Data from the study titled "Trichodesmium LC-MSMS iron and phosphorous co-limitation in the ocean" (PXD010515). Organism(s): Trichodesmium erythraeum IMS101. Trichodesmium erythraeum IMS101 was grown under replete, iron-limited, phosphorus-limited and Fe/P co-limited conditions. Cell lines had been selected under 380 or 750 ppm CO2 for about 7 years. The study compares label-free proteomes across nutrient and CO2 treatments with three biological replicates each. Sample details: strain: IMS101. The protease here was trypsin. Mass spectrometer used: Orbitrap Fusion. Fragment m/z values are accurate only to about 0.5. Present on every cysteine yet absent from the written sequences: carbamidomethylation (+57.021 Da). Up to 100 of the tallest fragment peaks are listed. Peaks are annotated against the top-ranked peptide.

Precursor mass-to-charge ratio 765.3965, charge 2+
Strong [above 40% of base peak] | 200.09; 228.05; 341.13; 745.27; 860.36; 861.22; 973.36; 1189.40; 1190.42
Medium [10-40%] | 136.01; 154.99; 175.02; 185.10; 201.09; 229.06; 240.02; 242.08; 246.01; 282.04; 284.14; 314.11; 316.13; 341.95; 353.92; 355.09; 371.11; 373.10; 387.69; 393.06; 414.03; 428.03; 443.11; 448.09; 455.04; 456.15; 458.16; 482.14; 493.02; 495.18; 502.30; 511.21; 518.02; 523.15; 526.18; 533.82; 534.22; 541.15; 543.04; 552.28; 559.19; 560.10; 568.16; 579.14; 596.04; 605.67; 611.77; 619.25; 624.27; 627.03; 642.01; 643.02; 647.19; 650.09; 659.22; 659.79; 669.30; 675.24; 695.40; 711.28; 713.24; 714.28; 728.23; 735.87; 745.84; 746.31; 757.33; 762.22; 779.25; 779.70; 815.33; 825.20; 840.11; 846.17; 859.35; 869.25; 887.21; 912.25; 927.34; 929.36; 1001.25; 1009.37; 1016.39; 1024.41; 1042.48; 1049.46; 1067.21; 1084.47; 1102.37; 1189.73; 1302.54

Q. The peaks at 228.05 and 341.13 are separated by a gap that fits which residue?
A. Spacing 113.08 -> leucine or isoleucine (L/I), residue mass 113.08.

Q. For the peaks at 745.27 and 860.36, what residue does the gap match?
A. Between the peaks lies a gap of 115.09, matching aspartate (D), for which the residue mass is 115.03.

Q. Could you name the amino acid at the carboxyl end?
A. It is arginine (R).

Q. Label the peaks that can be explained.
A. 175.02 y1, 246.01 y2, 559.19 y5, 745.27 y7, 373.10 y7++, 860.36 y8, 973.36 y9, 1102.37 y10, 1189.40 y11, 1302.54 y12, 228.05 b2, 341.13 b3, 1084.47 b10, 728.23 y7-NH3, 200.09 a2, 428.03 b4 or y4-H2O

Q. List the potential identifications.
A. NLLSEIDGELAEAR
How sure: 0.99

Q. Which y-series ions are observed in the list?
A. y1, y2, y5, y7, y8, y9, y10, y11 and y12.